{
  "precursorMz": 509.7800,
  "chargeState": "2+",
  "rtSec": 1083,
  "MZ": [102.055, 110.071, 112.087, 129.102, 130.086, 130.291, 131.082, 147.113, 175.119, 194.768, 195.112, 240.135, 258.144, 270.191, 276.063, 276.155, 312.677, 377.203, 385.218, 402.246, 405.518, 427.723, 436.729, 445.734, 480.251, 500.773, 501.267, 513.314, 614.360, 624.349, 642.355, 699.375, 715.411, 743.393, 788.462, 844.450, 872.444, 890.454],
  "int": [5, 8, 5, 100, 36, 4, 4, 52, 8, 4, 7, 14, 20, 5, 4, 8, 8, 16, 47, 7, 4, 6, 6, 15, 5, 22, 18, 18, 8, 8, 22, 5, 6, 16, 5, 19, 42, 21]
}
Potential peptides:
  RLDKETEK (confidence 0.99)
Elemental formula: C42H75N13O16
Error: -0.0 ppm
Matched intensity: 78%
Bonds covered: 6 of 7
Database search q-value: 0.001
From protein: Ceramide transfer protein (CERT1, Q9Y5P4)
Residues: 276-283
Species: Homo sapiens
Precursor neutral mass: 1017.545 Da
Residues the ladder does not order: R1-L2
Marked peaks: 102.055 is E immonium, 112.087 is R-NH3 immonium, 129.102 is y1-H2O, 130.086 is y1-NH3, 147.113 is y1, 258.144 is y2-H2O, 270.191 is b2, 276.155 is y2, 312.677 is b5-H2O(2+), 377.203 is y3, 385.218 is b3, 427.723 is b7-H2O(2+), 436.729 is b7(2+), 500.773 is p-H2O(2+), 501.267 is p-NH3(2+), 513.314 is b4, 614.360 is a5, 624.349 is b5-H2O, 642.355 is b5, 844.450 is a7, 872.444 is b7

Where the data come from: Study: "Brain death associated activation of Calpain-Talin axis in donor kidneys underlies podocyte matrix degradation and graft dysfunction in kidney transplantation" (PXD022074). The origin of the sample is Homo sapiens. Recorded for this sample: run type: fraction series; material: kidney cortex biopsy, pooled; fraction: gel slice 10. Peptides were produced with trypsin as the protease. Which instrument? Q Exactive HF.